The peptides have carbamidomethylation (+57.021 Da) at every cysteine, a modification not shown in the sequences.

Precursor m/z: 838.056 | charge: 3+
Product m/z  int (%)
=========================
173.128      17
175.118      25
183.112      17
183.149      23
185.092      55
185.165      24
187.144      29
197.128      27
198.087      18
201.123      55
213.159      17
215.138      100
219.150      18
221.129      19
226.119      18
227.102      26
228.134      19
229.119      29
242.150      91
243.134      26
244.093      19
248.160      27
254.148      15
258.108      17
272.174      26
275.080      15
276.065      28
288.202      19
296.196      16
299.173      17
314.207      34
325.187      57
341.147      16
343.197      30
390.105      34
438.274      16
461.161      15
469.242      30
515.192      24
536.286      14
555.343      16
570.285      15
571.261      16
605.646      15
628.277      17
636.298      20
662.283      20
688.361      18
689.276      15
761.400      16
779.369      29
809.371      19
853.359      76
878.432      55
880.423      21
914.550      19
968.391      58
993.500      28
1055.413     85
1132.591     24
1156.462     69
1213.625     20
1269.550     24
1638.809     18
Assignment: LQTLVLWNCDITSDGCCDLTK - 99%
Modified residues: only the fixed ones
Formula: C105H170N28O37S3
Calculated monoisotopic mass: 2511.1444 Da
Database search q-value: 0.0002
Stretches of unproven order: L1-Q2, L4-V5, L6-D10, G15-C16, C17-L19, T20-K21
Assigned peaks:
242.15  b2
1055.41  y9
853.36  y7
1156.46  y10
968.39  y8
325.19  b3-18
390.11  int. NCD
314.21  int. TLV
343.20  b3
248.16  y2
1269.55  y11
636.30  y5
438.27  b4-18
555.34  b5
296.20  int. TLV-18
461.16  int. WNC

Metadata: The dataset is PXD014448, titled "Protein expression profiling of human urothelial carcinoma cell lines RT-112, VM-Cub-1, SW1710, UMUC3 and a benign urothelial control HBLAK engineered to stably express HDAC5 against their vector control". The origin of the sample is Homo sapiens. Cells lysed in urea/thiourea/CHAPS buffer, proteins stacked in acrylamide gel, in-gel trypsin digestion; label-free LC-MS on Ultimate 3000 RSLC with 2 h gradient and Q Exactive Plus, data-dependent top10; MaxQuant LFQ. Sample conditions: strain: RT-112; material: cultured cells; genotype: HDAC5 overexpression (lentiviral); health: urothelial carcinoma; medium: DMEM GlutaMAX with 10% fetal calf serum. The sample was digested using trypsin. Fragmentation technique: HCD.